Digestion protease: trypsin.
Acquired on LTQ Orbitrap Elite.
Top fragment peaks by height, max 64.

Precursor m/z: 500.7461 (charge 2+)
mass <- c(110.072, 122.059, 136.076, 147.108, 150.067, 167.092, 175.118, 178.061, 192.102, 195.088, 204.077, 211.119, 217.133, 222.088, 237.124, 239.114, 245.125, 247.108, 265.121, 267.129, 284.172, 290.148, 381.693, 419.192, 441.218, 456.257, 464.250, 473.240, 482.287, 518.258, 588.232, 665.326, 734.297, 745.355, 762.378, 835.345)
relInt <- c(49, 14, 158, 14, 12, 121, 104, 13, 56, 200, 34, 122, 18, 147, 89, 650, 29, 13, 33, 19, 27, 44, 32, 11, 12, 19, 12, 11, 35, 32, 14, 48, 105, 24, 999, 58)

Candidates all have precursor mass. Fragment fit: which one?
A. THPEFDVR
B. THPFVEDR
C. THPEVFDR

Answer B: THPFVEDR. Counting the matched b and y ions gives 5 for A, 8 for B and 6 for C.

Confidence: almost certain
Peaks accounted for: immonium H at 110.072, y1 at 175.118, a2 at 211.119, b2 at 239.114, y2 at 290.148, y6 2+ at 381.693, y3 at 419.192, y7-H2O 2+ at 441.218, PFVE internal at 473.240, y4 at 518.258, y5 at 665.326, y6-NH3 at 745.355, y6 at 762.378